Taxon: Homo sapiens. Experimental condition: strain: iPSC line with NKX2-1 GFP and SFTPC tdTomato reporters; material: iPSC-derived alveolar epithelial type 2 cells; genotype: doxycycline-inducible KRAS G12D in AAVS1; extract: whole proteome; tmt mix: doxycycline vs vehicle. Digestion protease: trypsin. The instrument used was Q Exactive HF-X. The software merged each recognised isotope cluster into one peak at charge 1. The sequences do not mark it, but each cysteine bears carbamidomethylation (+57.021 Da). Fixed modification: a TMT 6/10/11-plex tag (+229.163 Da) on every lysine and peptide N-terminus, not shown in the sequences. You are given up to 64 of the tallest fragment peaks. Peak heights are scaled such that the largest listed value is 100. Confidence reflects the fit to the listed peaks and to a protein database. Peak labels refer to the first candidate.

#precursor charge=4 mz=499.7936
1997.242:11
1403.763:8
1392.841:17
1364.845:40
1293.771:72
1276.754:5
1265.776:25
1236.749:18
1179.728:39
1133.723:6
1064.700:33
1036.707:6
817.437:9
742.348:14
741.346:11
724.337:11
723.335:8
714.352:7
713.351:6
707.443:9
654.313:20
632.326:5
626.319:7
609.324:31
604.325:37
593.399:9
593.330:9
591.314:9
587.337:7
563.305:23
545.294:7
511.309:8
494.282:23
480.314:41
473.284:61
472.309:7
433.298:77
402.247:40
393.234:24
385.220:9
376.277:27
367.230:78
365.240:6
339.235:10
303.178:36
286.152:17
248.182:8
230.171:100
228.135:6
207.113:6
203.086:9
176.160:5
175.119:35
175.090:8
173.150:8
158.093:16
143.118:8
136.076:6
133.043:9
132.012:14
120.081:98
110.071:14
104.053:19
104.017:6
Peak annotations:
* 230.17 = whole tag
* 367.23 = b1
* 1293.77 = b8
* 473.28 = y5
* 480.31 = b2
* 1364.85 = a9
* 402.25 = y4
* 1179.73 = b6
* 604.33 = y6
* 303.18 = y3
* 175.12 = y1
* 1064.70 = b5
* 1265.78 = a8
* 104.05 = imm. M
* 1236.75 = b7
* 1392.84 = b9
* 286.15 = y3-NH3
* 158.09 = y1-NH3
* 110.07 = imm. H
* 339.24 = a1
* 707.44 = b4
* 593.40 = b3
* 817.44 = y9
* 203.09 = internal MA
* 385.22 = y4-NH3
* 1403.76 = y12
* 175.09 = internal MA-CO
* 587.34 = internal NKN[Deamidated]
* 472.31 = internal NK
* 1036.71 = a5
* 228.14 = internal LN
* 1276.75 = b8-NH3
Call: HILNKN[Deamidated]GGVMAVGAR - 98%
PTMs: deamidation on N6
Elemental formula: C81[13C]8H152N24[15N]2O23S
Error: -0.0 ppm
Intensity explained: 62%
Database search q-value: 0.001
Taxon: Homo sapiens
Precursor neutral mass: 1995.145 Da